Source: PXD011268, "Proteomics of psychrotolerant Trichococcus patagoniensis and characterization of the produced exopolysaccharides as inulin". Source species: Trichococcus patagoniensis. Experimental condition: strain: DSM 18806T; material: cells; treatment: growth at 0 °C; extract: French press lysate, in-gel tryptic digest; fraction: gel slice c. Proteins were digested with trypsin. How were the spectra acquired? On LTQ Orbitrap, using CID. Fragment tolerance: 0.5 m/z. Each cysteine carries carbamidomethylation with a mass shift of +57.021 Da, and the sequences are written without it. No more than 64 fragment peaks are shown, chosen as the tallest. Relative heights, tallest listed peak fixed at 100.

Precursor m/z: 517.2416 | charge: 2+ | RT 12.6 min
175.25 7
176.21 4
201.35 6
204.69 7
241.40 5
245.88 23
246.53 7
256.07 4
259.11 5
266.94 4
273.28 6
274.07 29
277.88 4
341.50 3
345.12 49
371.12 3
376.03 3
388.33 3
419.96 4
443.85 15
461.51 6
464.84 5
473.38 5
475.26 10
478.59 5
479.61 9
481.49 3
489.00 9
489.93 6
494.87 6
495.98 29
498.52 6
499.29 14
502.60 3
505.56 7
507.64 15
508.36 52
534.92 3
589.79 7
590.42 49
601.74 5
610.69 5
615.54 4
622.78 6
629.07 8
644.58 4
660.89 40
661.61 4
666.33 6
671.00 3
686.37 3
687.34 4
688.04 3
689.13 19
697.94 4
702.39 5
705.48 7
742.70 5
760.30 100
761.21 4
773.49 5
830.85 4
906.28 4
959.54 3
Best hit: CIAVDENGR
How sure: almost certain
Monoisotopic mass: 1032.4658 Da | Mass error: +2.7 ppm | Explained intensity: 50% | Backbone bonds with an ion: 5 of 8 | Protein's organism: Trichococcus patagoniensis | Stretches of unproven order: C1-I2, E6-G8
Labelled peaks:
175.25 7 y(1)
176.21 4 none
201.35 6 none
204.69 7 none
241.40 5 none
245.88 23 a(2)
246.53 7 none
256.07 4 b(2)-H2O
259.11 5 none
266.94 4 none
273.28 6 none
274.07 29 b(2)
277.88 4 none
341.50 3 none
345.12 49 b(3)
371.12 3 none
376.03 3 none
388.33 3 none
419.96 4 none
443.85 15 none
461.51 6 none
464.84 5 none
473.38 5 none
475.26 10 y(4)
478.59 5 none
479.61 9 none
481.49 3 none
489.00 9 none
489.93 6 none
494.87 6 none
495.98 29 none
498.52 6 none
499.29 14 none
502.60 3 none
505.56 7 none
507.64 15 none
508.36 52 parent-H2O^2+
534.92 3 none
589.79 7 none
590.42 49 y(5)
601.74 5 none
610.69 5 none
615.54 4 none
622.78 6 none
629.07 8 none
644.58 4 none
660.89 40 none
661.61 4 none
666.33 6 none
671.00 3 none
686.37 3 none
687.34 4 none
688.04 3 none
689.13 19 y(6)
697.94 4 none
702.39 5 none
705.48 7 none
742.70 5 none
760.30 100 y(7)
761.21 4 y(7) isotope
773.49 5 none
830.85 4 none
906.28 4 none
959.54 3 none